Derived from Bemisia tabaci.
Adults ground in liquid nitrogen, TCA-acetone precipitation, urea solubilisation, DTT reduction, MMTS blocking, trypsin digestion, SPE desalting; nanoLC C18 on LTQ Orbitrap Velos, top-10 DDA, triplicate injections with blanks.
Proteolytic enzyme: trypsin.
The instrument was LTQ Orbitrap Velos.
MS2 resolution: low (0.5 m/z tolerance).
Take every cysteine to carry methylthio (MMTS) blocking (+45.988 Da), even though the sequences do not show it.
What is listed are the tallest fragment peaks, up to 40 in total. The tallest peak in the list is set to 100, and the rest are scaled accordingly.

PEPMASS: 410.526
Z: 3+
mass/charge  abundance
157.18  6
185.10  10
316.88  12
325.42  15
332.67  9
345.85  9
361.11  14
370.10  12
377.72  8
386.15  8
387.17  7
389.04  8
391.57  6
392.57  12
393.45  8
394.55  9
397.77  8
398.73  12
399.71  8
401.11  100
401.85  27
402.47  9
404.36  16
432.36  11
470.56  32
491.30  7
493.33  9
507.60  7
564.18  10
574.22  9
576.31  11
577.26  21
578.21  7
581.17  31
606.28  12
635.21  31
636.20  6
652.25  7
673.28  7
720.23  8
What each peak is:
y4 432.36
y5 581.17
y6 652.25
y9++ 507.60
b6++ 325.42
b3-H2O 361.11
Possible peptides:
1) SKYQAACVADK - 90%
PTMs: only the fixed ones
Molecular formula: C51H84N14O17S2
Share of listed intensity explained: 15%
Bonds covered: 4 of 10
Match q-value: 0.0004
Precursor neutral mass: 1228.556 Da
Residues whose order the peaks leave open: S1-K2, Y3-A5, V8-K11